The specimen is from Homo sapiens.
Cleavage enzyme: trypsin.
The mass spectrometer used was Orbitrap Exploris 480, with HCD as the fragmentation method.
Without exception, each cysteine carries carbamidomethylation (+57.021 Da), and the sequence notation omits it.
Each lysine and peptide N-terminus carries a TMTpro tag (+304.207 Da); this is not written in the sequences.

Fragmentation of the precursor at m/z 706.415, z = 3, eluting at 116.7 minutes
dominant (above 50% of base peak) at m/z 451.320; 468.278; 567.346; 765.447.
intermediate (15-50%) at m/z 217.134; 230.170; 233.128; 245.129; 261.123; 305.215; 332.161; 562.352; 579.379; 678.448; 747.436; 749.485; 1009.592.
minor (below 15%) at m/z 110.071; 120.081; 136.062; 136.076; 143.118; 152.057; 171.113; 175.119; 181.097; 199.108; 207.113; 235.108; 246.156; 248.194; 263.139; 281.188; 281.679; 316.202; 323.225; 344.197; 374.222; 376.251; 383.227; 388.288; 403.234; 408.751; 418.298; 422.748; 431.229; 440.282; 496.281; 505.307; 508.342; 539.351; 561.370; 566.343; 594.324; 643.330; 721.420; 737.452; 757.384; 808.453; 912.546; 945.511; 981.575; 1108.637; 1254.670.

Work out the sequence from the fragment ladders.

The precursor has m/z 706.415 and charge 3+, which gives a neutral mass of 2116.223 Da.

y series read C-terminus first; origin at water plus a proton (19.018):
y1 451.320: +432.302 = K(+304.21)
y2 579.379: +128.059 = Q
y3 678.448: +99.069 = V
y4 749.485: +71.037 = A
y5 912.546: +163.061 = Y
y6 1009.592: +97.046 = P
From the final y ion to the whole peptide (MH+): 1107.64 = a gap that this step does not resolve

b ions read from the N-terminal end; the starting point is a proton (1.007):
b1 468.278: +467.271 = Y with the terminal +304.21
b2 567.346: +99.068 = V
b4 765.447: +198.101 = a gap that fits P + T (order open)
b ion 1108.637: +343.190 = a gap that this step does not resolve

Combined: YV[198.101 Da][343.190 Da]PYAVQK. These steps give only the mass of each gap.

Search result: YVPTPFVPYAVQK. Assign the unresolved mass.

The gap of 198.101 is PT, calculated 198.100.
The gap of 343.190 is PFV, calculated 343.190.
Its calculated mass is 2116.222 Da, and the precursor gives 2116.223.

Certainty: very strong
Fragment matches: 120.081: Imm-F | 136.076: Imm-Y | 143.118: int(AV-CO) | 171.113: int(AV) | 181.097: int(PT-H2O) | 199.108: int(PT) | 207.113: int(YA-CO) | 217.134: int(PF-CO) | 233.128: int(PY-CO) | 235.108: int(YA) | 245.129: int(PF) | 261.123: int(PY) | 281.679: y2-NH3++ | 305.215: whole tag | 332.161: int(PYA) | 344.197: int(PFV) | 431.229: int(VPYA) | 440.282: a1 | 451.320: y1 | 468.278: b1 | 505.307: y6++ | 539.351: a2 | 561.370: y2-H2O | 562.352: y2-NH3 | 567.346: b2 | 579.379: y2 | 678.448: y3 | 737.452: a4 | 747.436: b4-H2O | 749.485: y4 | 765.447: b4 | 912.546: y5 | 1009.592: y6 | 1108.637: b7